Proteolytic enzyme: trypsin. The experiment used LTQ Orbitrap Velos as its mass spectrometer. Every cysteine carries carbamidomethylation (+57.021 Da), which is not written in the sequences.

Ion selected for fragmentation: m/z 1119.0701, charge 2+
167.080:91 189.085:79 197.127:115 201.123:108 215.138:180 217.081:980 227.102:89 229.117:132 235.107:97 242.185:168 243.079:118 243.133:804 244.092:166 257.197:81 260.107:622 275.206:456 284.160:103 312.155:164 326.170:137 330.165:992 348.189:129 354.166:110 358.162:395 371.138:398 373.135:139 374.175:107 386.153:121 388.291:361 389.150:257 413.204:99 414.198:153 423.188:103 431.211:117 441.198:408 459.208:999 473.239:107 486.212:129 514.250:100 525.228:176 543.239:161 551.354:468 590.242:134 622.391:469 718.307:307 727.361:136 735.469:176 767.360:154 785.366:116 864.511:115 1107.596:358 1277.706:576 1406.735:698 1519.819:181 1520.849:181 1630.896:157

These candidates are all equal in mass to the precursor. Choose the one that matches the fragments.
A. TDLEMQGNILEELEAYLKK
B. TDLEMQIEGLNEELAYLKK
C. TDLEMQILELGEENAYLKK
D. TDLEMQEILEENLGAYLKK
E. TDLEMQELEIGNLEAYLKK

B
The b and y ions that match come to 11 for A, 15 for B, 11 for C, 11 for D and 12 for E.

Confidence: 99%
Peak annotations:
459.208: b(4)
330.165: b(3)
217.081: b(2)
243.133: int. LE
1406.735: y(12)
260.107: int. MQ
1277.706: y(11)
622.391: y(5)
551.354: y(4)
275.206: y(2)
441.198: b(4)-H2O
371.138: int. EMQ-H2O
358.162: int. DLE
388.291: y(3)
1107.596: y(9)
718.307: b(6)
389.150: int. EMQ
1519.819: y(13)
215.138: int. LE-CO
735.469: y(6)
242.185: int. LK
244.092: int. NE
312.155: b(3)-H2O
414.198: int. EGLN
373.135: int. NEE
590.242: b(5)
229.117: int. DL
348.189: int. LAY
431.211: a(4)
864.511: y(7)
201.123: int. DL-CO
374.175: int. LEM
235.107: int. AY
257.197: y(2)-H2O
189.085: a(2)